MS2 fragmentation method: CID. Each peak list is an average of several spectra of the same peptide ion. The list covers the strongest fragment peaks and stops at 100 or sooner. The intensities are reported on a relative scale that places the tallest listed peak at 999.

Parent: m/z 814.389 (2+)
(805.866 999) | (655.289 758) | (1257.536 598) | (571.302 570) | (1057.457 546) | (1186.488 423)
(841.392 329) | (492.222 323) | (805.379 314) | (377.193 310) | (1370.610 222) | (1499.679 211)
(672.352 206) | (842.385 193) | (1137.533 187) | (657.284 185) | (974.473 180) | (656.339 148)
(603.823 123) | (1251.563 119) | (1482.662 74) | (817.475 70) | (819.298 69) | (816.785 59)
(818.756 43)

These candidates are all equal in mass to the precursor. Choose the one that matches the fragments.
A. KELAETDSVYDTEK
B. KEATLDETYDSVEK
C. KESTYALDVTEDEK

Candidate A. A count of matched b and y ions gives 12 for A, 3 for B and 2 for C.

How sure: firm, 99%
Annotated peaks: [(377.193, "y3"), (492.222, "y4"), (571.302, "b5"), (655.289, "y5"), (672.352, "b6"), (805.379, "precursor-18^2"), (805.866, "precursor-17^2"), (841.392, "y7"), (842.385, "y7 iso1"), (1057.457, "y9"), (1186.488, "y10"), (1251.563, "b11"), (1257.536, "y11"), (1370.610, "y12"), (1482.662, "y13-17"), (1499.679, "y13")]